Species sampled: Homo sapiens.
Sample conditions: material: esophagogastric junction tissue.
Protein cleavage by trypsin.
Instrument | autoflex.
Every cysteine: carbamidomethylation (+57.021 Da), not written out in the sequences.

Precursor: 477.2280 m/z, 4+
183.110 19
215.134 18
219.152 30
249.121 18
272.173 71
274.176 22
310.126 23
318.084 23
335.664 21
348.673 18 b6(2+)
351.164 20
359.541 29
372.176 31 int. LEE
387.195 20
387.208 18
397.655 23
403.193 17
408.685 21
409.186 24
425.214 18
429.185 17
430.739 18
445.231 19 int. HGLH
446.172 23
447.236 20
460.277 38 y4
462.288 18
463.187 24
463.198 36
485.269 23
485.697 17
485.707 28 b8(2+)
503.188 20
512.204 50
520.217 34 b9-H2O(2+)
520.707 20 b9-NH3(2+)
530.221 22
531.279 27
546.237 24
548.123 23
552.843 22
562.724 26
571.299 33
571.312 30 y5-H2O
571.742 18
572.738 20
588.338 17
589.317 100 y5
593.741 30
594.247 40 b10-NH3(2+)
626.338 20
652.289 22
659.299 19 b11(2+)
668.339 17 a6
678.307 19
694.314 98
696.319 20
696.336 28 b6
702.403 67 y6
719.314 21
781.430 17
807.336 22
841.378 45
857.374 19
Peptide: NHGLHHCNSFLEELAK [good, 90%]
Elemental formula: C82H124N26O25S | Monoisotopic mass: 1904.8952 Da | Intensity explained: 28% | Backbone bonds with an ion: 5 of 15 | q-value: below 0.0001 | Protein's organism: Homo sapiens | Neutral mass: 1904.883 Da